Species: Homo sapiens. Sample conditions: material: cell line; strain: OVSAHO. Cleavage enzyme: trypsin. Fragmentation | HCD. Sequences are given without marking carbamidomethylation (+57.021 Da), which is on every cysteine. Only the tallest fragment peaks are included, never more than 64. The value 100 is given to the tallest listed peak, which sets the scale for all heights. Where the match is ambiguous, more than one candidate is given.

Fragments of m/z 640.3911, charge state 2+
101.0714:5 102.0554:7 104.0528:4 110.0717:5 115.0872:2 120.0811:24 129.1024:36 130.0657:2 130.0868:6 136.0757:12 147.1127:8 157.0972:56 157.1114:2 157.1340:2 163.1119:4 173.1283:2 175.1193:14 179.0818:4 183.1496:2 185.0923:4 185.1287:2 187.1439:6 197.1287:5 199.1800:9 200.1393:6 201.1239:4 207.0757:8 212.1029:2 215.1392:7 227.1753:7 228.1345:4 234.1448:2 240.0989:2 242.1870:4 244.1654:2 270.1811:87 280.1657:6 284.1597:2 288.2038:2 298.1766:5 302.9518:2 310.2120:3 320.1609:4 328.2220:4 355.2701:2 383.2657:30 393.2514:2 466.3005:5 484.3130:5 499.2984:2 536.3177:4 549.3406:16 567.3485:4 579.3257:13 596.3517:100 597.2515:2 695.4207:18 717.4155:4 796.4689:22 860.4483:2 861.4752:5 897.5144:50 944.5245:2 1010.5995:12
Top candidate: [+43.0058]-ILITTVPPNLR
Estimated probability: 99%
Modified residues: carbamylation on the N-terminus | Chemical formula: C58H102N16O16 | Calculated monoisotopic mass: 1278.7660 Da | Cleavages seen: 9 of 10 | Protein: Interleukin enhancer-binding factor 2 (ILF2, Q12905) | Organism: Homo sapiens | Precursor neutral mass: 1278.768 Da | Residues the ladder does not order: P8-N9
Assigned peaks: y1 = 175.1193; y2 = 288.2038; y4 = 499.2984; y5 = 596.3517; y6 = 695.4207; y7 = 796.4689; y8 = 897.5144; y9 = 1010.5995; b1 = 157.0972; b2 = 270.1811; b3 = 383.2657; b4 = 484.3130; y5-NH3 = 579.3257; b4-H2O = 466.3005; b5-H2O = 567.3485; a1 = 129.1024; a2 = 242.1870; a3 = 355.2701; int. TV-CO = 173.1283; int. IT-CO = 187.1439; int. VP = 197.1287; int. LI-CO = 199.1800; int. NL-CO = 200.1393; int. TV = 201.1239; int. PN = 212.1029; int. IT = 215.1392; int. LI = 227.1753; int. NL = 228.1345; int. TVP-H2O = 280.1657; int. TVP = 298.1766; int. LIT-H2O = 310.2120; int. LIT = 328.2220